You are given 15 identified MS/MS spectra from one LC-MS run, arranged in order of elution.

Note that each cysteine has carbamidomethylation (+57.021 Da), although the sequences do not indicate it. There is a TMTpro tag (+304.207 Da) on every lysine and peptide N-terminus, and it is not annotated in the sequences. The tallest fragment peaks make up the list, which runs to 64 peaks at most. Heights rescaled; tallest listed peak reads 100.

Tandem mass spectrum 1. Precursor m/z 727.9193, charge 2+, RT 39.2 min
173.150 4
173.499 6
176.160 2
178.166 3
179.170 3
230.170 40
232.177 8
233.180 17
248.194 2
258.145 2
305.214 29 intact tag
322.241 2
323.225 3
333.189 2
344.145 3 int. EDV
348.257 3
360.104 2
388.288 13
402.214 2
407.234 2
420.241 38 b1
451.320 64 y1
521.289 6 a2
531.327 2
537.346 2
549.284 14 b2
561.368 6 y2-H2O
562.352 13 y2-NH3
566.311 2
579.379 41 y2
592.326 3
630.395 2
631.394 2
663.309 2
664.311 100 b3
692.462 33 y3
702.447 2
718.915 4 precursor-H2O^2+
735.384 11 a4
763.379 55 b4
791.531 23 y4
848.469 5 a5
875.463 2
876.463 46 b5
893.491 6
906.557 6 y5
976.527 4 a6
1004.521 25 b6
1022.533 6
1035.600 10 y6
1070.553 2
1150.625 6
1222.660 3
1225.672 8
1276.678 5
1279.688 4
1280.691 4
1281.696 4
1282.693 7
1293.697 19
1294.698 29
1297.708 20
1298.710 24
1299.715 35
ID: DEDVLQK [confident, 99%]
Organism: Rattus norvegicus | Observed mass: 1453.824 Da

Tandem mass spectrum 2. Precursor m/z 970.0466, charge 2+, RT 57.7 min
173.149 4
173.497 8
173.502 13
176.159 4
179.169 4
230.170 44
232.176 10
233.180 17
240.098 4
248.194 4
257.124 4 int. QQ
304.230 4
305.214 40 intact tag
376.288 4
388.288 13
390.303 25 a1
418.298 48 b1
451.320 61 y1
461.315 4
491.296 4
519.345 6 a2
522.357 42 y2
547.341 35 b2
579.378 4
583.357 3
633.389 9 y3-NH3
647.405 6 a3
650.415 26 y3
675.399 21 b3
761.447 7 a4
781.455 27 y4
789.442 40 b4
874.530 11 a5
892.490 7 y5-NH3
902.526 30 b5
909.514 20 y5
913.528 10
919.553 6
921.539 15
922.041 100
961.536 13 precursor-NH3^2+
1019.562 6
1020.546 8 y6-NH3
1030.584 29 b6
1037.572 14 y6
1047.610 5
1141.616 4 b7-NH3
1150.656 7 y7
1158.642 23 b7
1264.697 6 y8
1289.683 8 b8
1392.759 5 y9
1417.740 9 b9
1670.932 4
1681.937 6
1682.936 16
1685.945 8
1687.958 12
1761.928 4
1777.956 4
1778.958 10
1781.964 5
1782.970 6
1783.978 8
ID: LEQNLQQMQAK [confident, 99%]
Organism: Rattus norvegicus | Observed mass: 1938.079 Da

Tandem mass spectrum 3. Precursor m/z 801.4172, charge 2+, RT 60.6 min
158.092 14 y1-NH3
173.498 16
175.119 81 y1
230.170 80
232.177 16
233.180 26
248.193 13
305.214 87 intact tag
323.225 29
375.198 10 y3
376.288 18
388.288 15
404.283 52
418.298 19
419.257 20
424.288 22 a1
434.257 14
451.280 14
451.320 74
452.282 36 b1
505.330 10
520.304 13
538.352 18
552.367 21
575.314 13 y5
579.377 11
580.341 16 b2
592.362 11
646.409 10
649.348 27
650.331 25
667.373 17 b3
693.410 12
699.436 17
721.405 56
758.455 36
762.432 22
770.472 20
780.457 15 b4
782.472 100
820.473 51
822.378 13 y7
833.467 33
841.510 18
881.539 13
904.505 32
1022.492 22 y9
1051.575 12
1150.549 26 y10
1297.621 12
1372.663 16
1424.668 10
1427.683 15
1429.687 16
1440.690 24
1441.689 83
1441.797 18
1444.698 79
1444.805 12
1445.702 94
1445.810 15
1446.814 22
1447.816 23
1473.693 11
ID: FQSLSCSLAER [confident, 99%]
Organism: Rattus norvegicus | Observed mass: 1600.820 Da

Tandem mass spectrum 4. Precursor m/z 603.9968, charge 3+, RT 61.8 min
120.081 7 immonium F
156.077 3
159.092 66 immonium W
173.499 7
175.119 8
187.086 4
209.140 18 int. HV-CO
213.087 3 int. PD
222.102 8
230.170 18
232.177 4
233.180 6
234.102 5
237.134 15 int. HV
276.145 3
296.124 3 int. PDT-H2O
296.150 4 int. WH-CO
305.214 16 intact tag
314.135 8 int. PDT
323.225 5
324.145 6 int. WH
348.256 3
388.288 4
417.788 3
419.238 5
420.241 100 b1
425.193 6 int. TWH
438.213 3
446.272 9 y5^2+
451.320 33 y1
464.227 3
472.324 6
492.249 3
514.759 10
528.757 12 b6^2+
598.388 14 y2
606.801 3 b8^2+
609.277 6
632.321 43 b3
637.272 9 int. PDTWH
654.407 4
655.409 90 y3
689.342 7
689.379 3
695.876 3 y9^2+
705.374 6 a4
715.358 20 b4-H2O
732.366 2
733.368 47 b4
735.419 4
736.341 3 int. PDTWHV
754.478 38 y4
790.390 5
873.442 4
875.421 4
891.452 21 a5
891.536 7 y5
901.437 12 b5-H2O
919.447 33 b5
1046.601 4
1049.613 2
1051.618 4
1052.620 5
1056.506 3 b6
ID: DPDTWHVGFK [confident, 99%]
Observed mass: 1808.969 Da

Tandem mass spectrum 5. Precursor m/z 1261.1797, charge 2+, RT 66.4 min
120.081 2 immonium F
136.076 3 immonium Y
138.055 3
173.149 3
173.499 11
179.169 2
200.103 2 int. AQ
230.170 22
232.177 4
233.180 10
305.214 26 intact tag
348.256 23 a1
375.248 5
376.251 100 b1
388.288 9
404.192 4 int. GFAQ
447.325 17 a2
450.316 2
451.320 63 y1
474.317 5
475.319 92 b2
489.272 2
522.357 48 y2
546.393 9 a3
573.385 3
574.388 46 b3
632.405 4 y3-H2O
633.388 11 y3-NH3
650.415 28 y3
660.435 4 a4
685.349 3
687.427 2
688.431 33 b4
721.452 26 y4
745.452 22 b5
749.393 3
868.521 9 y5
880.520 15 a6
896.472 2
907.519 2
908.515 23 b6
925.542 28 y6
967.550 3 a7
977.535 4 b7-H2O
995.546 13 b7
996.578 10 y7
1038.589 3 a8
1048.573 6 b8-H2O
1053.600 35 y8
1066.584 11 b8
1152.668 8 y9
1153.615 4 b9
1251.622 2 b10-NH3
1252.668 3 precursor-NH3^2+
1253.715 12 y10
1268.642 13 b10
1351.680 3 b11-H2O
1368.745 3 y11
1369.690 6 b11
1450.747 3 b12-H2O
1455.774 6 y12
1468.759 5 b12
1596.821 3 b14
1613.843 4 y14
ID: AVVNGYSASDTVGAGFAQAK [confident, 99%]
Organism: Rattus norvegicus | Observed mass: 2520.345 Da

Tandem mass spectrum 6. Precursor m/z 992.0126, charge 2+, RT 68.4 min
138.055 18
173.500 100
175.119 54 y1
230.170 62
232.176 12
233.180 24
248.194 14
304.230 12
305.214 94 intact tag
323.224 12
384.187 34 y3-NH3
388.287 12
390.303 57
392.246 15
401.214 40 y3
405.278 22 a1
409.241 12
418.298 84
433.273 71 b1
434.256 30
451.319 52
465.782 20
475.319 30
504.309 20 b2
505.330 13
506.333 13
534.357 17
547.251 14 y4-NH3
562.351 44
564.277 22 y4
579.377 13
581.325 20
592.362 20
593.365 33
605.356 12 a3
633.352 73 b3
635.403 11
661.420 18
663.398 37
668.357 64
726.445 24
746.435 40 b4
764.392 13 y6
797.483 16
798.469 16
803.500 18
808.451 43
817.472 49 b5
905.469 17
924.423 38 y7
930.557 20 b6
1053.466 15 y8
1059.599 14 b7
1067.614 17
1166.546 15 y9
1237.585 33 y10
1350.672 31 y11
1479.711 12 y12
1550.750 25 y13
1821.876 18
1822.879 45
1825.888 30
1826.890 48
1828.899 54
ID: QAEIAIECSIYPER [confident, 99%]
Organism: Rattus norvegicus | Observed mass: 1982.011 Da

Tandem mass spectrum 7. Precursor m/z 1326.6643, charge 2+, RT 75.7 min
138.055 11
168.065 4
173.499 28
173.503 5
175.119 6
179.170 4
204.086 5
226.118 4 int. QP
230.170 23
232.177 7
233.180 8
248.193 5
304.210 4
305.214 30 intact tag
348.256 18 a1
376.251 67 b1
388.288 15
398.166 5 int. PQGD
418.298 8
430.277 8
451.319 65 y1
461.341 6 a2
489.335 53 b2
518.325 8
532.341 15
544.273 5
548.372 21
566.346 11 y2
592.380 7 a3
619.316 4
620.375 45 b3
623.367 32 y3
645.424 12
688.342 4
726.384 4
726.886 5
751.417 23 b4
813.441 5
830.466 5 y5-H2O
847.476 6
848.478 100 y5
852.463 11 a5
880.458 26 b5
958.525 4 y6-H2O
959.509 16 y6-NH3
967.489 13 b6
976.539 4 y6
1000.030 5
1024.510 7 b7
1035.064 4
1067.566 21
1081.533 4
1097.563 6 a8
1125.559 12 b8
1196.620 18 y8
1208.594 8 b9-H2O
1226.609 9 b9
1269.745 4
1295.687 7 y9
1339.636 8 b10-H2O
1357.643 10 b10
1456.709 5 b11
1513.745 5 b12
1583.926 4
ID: ALMMESGTTMVGYQPQGDK [confident, 99%]
Organism: Rattus norvegicus | Observed mass: 2651.314 Da

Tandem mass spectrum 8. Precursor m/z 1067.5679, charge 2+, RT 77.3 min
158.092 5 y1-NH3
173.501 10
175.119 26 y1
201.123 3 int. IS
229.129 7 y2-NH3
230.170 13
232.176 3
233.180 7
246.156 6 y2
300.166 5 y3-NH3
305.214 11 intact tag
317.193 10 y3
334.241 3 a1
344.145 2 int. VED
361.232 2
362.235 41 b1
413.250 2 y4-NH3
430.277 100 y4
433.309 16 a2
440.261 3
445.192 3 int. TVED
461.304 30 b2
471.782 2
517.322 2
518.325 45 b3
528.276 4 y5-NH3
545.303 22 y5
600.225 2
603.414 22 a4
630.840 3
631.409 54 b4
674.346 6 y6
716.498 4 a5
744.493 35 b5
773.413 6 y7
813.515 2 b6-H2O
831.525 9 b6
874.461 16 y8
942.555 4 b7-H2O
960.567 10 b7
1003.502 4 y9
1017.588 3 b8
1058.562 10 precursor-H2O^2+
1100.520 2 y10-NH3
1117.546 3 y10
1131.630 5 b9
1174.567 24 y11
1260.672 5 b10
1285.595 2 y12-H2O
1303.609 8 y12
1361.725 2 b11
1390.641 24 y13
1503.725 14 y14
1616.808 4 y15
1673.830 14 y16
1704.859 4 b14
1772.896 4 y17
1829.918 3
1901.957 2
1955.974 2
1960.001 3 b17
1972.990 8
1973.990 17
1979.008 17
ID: GVGIISEGNETVEDIAAR [confident, 99%]
Observed mass: 2133.121 Da

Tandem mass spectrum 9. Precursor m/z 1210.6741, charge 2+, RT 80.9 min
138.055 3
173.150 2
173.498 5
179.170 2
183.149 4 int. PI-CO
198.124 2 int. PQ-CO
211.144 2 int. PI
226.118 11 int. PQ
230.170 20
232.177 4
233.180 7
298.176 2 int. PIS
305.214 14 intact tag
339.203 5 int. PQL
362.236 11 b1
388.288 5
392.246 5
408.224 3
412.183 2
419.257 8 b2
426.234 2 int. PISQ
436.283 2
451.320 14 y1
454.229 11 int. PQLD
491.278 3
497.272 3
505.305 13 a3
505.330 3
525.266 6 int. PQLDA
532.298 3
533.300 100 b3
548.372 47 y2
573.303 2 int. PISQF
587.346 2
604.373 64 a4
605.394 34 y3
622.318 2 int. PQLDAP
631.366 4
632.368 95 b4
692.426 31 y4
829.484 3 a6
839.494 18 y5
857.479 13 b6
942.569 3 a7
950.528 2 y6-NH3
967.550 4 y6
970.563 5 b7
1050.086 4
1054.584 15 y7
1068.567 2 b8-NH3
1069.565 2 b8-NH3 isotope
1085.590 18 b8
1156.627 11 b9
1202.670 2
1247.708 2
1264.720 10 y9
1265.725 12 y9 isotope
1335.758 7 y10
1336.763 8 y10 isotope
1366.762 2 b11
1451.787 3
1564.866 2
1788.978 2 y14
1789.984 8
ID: GGNVPQLDAPISQFSGPK [confident, 99%]
Organism: Rattus norvegicus | Observed mass: 2419.334 Da

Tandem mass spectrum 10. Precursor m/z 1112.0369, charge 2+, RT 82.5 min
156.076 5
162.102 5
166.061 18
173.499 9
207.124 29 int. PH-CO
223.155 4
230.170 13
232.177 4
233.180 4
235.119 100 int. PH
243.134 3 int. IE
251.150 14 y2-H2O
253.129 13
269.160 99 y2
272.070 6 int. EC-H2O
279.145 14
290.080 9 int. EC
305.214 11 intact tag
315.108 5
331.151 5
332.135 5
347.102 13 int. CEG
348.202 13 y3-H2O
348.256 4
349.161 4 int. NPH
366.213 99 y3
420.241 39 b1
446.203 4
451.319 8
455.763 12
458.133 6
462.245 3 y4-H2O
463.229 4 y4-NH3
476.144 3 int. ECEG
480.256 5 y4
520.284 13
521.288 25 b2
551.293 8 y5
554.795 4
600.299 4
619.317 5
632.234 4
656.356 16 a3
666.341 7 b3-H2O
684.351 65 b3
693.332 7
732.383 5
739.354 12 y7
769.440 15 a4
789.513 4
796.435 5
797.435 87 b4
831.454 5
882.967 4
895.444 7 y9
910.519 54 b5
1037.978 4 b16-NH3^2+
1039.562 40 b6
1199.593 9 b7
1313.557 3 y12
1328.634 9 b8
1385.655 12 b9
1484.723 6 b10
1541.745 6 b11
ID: DTYIIECEGVGMANPHL [confident, 99%]
Organism: Rattus norvegicus | Observed mass: 2222.059 Da

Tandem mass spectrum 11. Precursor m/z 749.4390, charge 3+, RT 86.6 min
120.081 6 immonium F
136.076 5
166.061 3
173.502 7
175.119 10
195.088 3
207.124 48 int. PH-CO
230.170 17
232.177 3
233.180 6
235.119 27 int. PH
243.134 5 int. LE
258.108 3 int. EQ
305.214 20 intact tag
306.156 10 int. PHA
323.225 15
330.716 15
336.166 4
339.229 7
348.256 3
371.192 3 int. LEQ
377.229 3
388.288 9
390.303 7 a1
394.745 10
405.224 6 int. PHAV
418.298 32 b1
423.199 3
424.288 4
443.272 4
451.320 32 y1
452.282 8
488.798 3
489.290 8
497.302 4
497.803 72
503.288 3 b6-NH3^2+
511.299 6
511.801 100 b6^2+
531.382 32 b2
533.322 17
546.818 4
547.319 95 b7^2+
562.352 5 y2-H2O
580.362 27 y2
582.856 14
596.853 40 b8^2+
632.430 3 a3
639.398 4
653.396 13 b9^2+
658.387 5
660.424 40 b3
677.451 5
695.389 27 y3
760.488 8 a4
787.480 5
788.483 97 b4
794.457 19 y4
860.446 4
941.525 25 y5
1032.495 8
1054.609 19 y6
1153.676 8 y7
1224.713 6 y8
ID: ILEQPHAVLFVDEK [confident, 99%]
Organism: Rattus norvegicus | Observed mass: 2245.295 Da

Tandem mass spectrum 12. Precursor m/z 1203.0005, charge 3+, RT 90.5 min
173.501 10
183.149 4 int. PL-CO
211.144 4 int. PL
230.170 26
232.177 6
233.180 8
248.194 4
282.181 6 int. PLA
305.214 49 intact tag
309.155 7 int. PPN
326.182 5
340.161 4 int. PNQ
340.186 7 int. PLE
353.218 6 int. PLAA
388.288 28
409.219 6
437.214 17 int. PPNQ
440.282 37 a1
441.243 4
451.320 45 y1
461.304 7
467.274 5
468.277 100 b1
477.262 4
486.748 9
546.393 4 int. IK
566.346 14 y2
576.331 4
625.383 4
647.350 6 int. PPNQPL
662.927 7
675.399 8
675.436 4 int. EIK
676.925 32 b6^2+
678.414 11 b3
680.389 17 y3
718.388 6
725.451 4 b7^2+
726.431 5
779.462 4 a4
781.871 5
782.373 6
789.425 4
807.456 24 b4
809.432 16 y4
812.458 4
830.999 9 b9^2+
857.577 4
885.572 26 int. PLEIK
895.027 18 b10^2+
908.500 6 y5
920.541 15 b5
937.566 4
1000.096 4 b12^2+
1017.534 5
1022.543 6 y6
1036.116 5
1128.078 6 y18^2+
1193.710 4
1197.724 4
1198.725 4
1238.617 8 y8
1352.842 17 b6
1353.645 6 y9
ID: YPLEIKPPNQPLAAIDSENVENDK [confident, 99%]
Organism: Rattus norvegicus | Observed mass: 3605.980 Da

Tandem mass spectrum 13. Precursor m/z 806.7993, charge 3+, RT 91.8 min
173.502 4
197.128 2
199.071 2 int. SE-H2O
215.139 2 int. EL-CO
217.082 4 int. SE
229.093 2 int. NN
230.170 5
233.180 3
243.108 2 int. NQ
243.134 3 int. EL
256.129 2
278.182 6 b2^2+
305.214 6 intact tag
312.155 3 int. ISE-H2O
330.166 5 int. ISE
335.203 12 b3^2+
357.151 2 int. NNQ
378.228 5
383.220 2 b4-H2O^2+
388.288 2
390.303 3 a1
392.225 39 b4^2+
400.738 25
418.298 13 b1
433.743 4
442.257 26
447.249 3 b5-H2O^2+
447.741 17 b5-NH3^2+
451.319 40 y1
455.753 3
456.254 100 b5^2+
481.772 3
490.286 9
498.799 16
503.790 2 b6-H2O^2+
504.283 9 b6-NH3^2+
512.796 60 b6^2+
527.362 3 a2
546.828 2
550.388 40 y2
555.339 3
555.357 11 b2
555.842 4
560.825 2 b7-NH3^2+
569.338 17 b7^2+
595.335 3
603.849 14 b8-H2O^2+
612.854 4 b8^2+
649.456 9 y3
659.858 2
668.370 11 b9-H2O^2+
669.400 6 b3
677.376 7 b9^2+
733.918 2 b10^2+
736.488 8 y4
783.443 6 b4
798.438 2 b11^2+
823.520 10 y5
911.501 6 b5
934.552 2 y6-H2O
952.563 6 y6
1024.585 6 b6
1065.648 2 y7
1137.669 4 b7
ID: LHNNQLISELESSVVK [confident, 99%]
Organism: Rattus norvegicus | Observed mass: 2417.376 Da

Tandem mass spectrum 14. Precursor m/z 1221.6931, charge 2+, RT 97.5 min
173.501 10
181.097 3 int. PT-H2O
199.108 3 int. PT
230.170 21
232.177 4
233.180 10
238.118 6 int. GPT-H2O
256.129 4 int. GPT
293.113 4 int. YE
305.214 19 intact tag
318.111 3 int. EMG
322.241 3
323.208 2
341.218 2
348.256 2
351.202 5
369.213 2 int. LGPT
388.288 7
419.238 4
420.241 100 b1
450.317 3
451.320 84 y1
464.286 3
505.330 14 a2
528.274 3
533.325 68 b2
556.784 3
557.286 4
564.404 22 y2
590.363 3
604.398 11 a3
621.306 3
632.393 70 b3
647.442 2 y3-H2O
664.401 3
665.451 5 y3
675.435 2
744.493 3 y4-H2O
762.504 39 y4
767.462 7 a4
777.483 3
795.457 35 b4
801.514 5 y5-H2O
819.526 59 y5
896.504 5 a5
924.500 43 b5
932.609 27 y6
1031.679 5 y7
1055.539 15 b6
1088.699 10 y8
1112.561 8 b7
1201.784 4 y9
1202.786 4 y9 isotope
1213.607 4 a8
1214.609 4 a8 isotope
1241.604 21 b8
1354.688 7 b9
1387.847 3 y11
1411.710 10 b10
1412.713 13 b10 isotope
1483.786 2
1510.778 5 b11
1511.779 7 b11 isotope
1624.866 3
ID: DIVYEMGELGVLGPTIK [confident, 99%]
Organism: Rattus norvegicus | Observed mass: 2441.372 Da

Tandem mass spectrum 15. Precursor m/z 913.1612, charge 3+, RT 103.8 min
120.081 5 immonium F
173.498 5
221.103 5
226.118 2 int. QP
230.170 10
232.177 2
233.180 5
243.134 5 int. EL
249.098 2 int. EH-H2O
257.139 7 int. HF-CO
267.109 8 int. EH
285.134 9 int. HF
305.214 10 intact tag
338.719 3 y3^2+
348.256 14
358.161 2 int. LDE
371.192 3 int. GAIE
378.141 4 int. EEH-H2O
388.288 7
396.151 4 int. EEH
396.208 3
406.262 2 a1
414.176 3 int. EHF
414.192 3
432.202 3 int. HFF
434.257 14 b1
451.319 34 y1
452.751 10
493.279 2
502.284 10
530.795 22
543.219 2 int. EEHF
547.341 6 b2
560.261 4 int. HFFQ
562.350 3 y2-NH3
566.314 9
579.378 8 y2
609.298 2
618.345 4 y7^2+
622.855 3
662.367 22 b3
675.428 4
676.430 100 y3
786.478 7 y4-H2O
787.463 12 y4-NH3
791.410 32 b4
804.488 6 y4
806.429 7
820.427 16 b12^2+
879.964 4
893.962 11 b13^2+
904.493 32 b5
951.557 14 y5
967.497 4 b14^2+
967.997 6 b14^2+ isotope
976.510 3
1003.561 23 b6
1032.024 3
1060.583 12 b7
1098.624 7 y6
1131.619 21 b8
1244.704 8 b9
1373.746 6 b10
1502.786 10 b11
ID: ELDELVGAIEEHFFQPQK [confident, 99%]
Organism: Rattus norvegicus | Observed mass: 2736.462 Da

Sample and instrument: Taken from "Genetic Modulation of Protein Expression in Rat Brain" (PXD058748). The analysed material came from Rattus norvegicus. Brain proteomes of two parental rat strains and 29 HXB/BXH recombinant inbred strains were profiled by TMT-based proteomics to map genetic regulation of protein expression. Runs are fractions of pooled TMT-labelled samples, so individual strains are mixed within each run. The sample: material: whole brain. Enzymatic digestion was performed using trypsin. Spectra from Orbitrap Fusion, fragmentation method HCD.